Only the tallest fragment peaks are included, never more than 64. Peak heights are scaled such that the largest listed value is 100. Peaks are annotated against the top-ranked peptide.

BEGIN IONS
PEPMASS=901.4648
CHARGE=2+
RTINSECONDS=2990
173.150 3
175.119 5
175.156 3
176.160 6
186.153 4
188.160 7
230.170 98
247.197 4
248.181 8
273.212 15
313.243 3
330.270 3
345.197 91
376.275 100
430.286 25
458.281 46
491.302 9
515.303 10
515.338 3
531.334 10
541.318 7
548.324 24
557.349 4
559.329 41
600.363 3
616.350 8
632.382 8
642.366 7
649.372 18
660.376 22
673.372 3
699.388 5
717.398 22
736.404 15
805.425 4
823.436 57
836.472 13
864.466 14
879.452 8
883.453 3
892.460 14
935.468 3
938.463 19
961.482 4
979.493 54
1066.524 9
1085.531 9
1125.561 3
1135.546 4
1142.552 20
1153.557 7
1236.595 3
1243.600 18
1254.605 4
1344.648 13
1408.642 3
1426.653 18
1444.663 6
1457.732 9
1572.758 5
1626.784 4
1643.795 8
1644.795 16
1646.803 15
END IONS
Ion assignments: y1 at 376.28, y2 at 491.30, y3 at 548.32, y4 at 649.37, y5 at 736.40, y6 at 823.44, y7 at 938.46, y8 at 1085.53, y9 at 1142.55, y10 at 1243.60, y11 at 1344.65, y12 at 1457.73, b1 at 345.20, b2 at 458.28, b3 at 559.33, b4 at 660.38, b5 at 717.40, b6 at 864.47, b7 at 979.49, b8 at 1066.52, b9 at 1153.56, b10 at 1254.61, b12 at 1426.65, y6-H2O at 805.43, b3-H2O at 541.32, b4-H2O at 642.37, b5-H2O at 699.39, b7-H2O at 961.48, b9-H2O at 1135.55, b10-H2O at 1236.60, b12-H2O at 1408.64, a2 at 430.29, a3 at 531.33, a4 at 632.38, a6 at 836.47, a9 at 1125.56, parent-H2O²⁺ at 892.46, intact tag at 230.17
Leading candidate: (+229.16)-DLTTGFDSSTGDK(+229.16) (near certain)
Precursor mass error: +0.2 ppm | Protein: AT28824p (Pgm2a, Q86NU8) | Position in protein: 550-562 | Taxon: Drosophila melanogaster | Measured neutral mass: 1800.915 Da

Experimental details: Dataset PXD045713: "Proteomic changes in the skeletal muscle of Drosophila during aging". In terms of species, the sample is from Drosophila melanogaster. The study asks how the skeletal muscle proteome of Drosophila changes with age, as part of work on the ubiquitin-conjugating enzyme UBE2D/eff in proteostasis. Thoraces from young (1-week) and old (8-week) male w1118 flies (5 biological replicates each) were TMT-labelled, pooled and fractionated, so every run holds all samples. Recorded for this sample: run type: fraction series; strain: w1118; material: thorax (skeletal muscle), male; mixed conditions: age 1 week and 8 weeks; fraction: 11. The digesting enzyme was trypsin. Which instrument and fragmentation? Orbitrap Fusion and HCD.